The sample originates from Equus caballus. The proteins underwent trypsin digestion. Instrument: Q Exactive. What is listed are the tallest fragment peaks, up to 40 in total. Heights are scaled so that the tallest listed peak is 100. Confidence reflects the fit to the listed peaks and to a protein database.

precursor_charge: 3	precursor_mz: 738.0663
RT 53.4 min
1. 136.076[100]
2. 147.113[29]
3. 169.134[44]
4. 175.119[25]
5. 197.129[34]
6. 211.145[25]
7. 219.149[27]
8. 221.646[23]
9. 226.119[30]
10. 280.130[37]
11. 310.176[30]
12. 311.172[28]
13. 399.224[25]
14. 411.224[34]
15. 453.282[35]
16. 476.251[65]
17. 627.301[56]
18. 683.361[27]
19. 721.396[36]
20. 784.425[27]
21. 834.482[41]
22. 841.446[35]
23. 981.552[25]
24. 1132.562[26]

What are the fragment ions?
{"y1 +K": 147.113, "y2 +Y": 310.176, "y3 +T": 411.224, "y6 +PLY": 784.425, "y7 +G": 841.446, "y10 +SGF": 1132.562, "b4": 453.282, "b7 +PNG": 721.396, "b8 +I": 834.482, "b9 +F": 981.552, "int. VP-CO": 169.134, "int. VP": 197.129, "int. PL": 211.145, "int. PQ": 226.119, "int. VPN": 311.172, "Imm-Y": 136.076}

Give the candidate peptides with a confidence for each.
KPQVPNGIFVSGFGPLYTYK
Match confidence: high, 99%

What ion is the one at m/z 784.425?
Assignment for m/z 784.425: y6, i.e. the last 6 residues (PLYTYK), charge 1+.

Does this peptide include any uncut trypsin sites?
No site was missed.